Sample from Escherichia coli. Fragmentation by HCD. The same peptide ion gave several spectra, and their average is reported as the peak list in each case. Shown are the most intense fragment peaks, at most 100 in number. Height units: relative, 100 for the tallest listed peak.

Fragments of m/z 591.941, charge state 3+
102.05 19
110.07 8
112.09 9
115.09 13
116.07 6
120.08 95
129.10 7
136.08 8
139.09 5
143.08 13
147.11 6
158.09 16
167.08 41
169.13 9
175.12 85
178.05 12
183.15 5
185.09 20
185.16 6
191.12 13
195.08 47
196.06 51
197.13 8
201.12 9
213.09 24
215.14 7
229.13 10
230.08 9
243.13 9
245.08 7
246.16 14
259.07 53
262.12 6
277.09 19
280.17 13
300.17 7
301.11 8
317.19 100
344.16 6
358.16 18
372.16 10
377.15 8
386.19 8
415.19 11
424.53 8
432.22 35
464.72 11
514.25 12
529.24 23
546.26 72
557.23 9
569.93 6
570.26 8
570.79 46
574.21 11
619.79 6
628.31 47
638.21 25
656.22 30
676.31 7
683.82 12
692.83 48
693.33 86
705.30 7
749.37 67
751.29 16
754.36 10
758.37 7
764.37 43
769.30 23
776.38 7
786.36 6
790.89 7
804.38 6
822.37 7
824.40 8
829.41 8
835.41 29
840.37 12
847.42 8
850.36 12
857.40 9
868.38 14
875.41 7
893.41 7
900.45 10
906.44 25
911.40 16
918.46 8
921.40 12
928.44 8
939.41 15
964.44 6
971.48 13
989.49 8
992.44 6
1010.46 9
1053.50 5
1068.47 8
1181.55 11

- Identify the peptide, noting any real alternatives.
  1. EM[Oxidation]LEDLVAAAFNDAAR plus a sodium ion in place of a proton (+21.982 Da), site not determined, near certain

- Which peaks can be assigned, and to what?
  317.19	y(3)
120.08	imm F
693.33	y(6)
175.12	y(1)
546.26	y(5)
749.37	y(14)²⁺
259.07	b(2)-H2O
692.83	y(13)²⁺
628.31	y(12)²⁺
764.37	y(7)
432.22	y(4)
656.22	b(5)
835.41	y(8)
638.21	b(5)-H2O
906.44	y(9)
213.09	b(2)-CH4SO
769.30	b(6)
529.24	y(5)-NH3
102.05	a(1)
277.09	b(2)
911.40	a(8)
751.29	b(6)-H2O
158.09	y(1)-NH3
939.41	b(8)
868.38	b(7)
246.16	y(2)
143.08	internal AA
115.09	internal AA-CO
921.40	b(8)-H2O
840.37	a(7)
850.36	b(7)-H2O
683.82	y(13)-H2O²⁺
415.19	y(4)-NH3
372.16	b(3)-H2O
229.13	y(2)-NH3
112.09	imm R-NH3
230.08	internal ND
243.13	internal LE
301.11	internal NDA
377.15	internal FND
676.31	y(6)-NH3
215.14	internal LE-CO
705.30	b(6)-CH4SO
300.17	y(3)-NH3
875.41	b(8)-CH4SO
992.44	b(9)-H2O
619.79	y(12)-NH3²⁺
804.38	b(7)-CH4SO
262.12	internal FN

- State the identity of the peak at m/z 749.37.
  That's y(14)²⁺ at m/z 749.37, in other words the last 14 residues (LEDLVAAAFNDAAR), charge 2+.